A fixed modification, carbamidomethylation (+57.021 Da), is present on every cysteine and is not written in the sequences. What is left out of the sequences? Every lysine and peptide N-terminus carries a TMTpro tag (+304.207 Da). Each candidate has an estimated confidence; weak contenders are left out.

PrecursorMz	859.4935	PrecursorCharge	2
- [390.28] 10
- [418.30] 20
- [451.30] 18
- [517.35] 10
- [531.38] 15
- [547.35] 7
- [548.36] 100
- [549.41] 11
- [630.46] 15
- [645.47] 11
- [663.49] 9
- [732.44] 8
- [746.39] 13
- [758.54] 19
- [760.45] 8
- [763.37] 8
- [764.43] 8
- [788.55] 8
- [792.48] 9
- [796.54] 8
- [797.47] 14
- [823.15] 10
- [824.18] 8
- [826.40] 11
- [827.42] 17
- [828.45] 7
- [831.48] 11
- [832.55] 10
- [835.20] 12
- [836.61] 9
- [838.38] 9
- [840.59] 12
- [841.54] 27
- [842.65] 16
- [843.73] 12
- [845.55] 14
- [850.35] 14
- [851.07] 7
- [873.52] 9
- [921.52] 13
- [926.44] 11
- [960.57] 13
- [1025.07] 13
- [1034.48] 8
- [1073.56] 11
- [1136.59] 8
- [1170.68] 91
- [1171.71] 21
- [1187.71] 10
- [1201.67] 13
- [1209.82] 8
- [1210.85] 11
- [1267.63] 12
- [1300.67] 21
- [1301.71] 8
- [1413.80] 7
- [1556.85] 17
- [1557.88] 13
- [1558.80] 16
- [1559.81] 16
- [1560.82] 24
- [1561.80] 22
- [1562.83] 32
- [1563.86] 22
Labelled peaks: {"y1": 451.30, "y4": 797.47, "y5": 926.44, "y6": 1073.56, "y7": 1201.67, "y8": 1300.67, "b1": 418.30, "b2": 517.35, "b3": 645.47, "b4": 792.48, "b5": 921.52, "b7": 1136.59, "b8": 1267.63, "a1": 390.28, "p-H2O 2+": 850.35, "y8 isotope": 1301.71}
Best candidate: LVQFETNMK
Confidence: confident
Competing matches: none in contention
Modifications: only the fixed ones
Molecular formula: C65[13C]14H130N14[15N]4O21S
Calculated monoisotopic mass: 1716.9730 Da
Precursor mass error: -0.3 ppm
Share of listed intensity explained: 21%
Bonds covered: 7 of 8
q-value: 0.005
Source protein: Mitochondrial amidoxime reducing component 2 (MTARC2, Q969Z3)
Taxon: Homo sapiens
Neutral mass: 1716.972 Da

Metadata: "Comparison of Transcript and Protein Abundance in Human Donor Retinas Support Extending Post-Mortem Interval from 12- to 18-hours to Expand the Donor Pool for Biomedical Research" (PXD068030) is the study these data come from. organism=Homo sapiens. Sample conditions: material: retina (macular punch inferior to fovea); mixed in multiplex: post-mortem interval 12 h and 18 h, 7 donors; fraction: high pH fraction 32% acetonitrile. Proteins were digested with trypsin. Recorded with CID fragmentation (instrument: Orbitrap Eclipse). Fragment masses are of low resolution, good to about 0.5 m/z.